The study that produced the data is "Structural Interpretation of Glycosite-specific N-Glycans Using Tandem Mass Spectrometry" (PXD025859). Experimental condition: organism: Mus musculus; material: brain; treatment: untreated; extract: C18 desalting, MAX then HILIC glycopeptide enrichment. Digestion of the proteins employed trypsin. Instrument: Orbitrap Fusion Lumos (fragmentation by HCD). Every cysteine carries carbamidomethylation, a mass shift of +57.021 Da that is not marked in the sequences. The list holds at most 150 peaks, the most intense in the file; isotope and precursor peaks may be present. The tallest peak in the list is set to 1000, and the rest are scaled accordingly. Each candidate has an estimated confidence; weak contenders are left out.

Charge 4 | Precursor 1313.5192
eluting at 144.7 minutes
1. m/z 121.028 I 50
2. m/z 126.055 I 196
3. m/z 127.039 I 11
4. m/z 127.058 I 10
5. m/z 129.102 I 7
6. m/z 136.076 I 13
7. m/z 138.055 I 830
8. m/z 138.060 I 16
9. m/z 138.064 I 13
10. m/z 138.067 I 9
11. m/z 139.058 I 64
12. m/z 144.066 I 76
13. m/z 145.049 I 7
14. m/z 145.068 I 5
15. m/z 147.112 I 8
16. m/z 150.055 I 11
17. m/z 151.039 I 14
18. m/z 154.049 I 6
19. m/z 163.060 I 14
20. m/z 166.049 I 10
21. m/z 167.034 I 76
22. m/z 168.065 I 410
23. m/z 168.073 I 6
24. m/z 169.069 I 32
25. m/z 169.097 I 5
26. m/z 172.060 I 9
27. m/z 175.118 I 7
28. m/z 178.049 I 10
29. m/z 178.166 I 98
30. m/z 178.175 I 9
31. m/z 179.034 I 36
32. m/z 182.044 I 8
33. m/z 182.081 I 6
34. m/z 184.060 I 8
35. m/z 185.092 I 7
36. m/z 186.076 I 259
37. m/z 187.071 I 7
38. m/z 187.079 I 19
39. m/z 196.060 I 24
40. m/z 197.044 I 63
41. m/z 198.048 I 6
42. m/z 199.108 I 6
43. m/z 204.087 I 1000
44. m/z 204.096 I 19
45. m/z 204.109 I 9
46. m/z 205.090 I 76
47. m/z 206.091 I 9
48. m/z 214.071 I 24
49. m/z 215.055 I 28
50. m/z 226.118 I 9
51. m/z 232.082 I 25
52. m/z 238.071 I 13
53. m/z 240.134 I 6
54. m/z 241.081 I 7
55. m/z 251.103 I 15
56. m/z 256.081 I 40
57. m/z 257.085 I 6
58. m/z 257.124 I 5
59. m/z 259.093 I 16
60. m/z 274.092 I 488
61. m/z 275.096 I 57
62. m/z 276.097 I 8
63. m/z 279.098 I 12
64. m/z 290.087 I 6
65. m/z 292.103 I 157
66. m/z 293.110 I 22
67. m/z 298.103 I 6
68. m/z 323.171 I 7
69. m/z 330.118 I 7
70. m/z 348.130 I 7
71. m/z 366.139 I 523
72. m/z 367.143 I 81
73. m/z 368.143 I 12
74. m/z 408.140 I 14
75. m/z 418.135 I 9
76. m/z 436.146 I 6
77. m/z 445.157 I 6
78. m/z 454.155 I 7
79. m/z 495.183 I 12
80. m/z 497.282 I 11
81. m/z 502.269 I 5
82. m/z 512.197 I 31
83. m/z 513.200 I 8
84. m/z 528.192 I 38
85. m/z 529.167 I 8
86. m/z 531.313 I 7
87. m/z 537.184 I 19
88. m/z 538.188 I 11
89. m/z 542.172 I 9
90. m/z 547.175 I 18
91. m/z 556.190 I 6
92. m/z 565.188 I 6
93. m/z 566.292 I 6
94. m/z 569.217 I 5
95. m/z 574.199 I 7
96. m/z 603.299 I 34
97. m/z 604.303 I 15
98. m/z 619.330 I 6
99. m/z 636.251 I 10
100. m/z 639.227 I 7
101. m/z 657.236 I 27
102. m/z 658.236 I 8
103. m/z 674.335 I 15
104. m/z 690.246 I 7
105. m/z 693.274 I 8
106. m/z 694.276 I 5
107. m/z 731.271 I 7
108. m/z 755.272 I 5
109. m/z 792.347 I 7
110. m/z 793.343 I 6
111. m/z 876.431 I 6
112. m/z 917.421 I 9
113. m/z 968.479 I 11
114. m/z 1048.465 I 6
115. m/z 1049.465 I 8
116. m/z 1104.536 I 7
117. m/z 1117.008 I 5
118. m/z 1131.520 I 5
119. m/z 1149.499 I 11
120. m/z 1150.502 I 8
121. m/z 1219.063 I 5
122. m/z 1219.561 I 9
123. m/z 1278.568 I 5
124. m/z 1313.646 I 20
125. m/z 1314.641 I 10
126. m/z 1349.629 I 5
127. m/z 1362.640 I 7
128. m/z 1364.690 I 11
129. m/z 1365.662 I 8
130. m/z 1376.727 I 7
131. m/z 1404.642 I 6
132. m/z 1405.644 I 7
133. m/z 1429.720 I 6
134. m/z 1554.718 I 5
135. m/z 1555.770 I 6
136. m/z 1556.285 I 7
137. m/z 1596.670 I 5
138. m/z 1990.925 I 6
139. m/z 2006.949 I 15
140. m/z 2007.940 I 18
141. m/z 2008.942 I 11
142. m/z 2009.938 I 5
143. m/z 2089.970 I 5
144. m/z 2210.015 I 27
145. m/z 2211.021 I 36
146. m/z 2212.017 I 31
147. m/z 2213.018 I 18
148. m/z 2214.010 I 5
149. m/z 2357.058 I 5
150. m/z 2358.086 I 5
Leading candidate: no confident match
Observed mass: 5250.048 Da